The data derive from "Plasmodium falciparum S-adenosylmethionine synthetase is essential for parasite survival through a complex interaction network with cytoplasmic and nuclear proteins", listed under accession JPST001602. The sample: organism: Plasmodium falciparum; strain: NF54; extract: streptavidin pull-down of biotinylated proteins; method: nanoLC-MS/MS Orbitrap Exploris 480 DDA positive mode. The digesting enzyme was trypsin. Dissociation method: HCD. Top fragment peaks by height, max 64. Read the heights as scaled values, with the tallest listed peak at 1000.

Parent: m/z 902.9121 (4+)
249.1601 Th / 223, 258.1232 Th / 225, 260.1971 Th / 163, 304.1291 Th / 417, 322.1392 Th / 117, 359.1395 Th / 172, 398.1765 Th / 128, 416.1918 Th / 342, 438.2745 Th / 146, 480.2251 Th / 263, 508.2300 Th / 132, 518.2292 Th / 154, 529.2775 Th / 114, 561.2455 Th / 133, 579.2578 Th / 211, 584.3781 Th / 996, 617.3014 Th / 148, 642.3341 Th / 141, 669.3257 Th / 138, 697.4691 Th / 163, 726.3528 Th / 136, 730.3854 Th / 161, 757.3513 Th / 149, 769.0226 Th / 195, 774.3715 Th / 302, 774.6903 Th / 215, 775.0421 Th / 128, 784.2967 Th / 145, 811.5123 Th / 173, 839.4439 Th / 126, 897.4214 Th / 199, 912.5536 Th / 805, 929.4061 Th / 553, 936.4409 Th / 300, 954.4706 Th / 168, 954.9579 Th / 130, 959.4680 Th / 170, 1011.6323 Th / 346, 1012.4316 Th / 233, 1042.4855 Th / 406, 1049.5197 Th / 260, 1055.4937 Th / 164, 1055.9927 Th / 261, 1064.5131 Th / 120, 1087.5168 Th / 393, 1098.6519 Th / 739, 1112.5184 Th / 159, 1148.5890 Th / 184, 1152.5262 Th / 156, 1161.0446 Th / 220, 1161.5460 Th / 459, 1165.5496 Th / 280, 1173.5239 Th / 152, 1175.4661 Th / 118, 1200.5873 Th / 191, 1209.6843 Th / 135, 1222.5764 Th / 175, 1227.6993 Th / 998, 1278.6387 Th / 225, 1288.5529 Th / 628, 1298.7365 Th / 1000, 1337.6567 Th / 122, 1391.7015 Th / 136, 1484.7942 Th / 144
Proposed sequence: IYDIHDGDIMDPNSDDDIINHIQNDIVNNDR (0.99)
Mods: none
Monoisotopic mass: 3607.6121 Da
Precursor error: +2.0 ppm
Matched intensity: 36%
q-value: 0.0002
Neutral mass: 3607.619 Da
Residues whose order the peaks leave open: I1-H5, G7-D8, S14-D15, N24-D25, N28-R31
Fragment matches: {"a_2": 249.1601, "y_8^2": 480.2251, "y_4": 518.2292, "y_5": 617.3014, "b_5": 642.3341, "y_11^2": 669.3257, "y_12^2": 726.3528, "y_6": 730.3854, "b_6": 757.3513, "y_20^3": 774.3715, "y_14^2": 839.4439, "b_8": 929.4061, "y_16^2": 954.4706, "y_8": 959.4680, "b_9": 1042.4855, "y_18^2": 1055.4937, "y_18^2 isotope": 1055.9927, "y_9": 1087.5168, "y_19^2": 1112.5184, "y_20-NH3^2": 1152.5262, "y_20^2": 1161.0446, "y_20^2 isotope": 1161.5460, "b_10": 1173.5239, "y_10": 1200.5873, "b_11": 1288.5529, "y_11": 1337.6567}
Likely co-fragmented peptide: YSAWAESVTNLPQVIK [z=2] - y_2 260.1971, b_3 322.1392, b_5 579.2578, y_5 584.3781, y_8 912.5536, y_10 1098.6519, b_11 1222.5764, y_11 1227.6993, y_12 1298.7365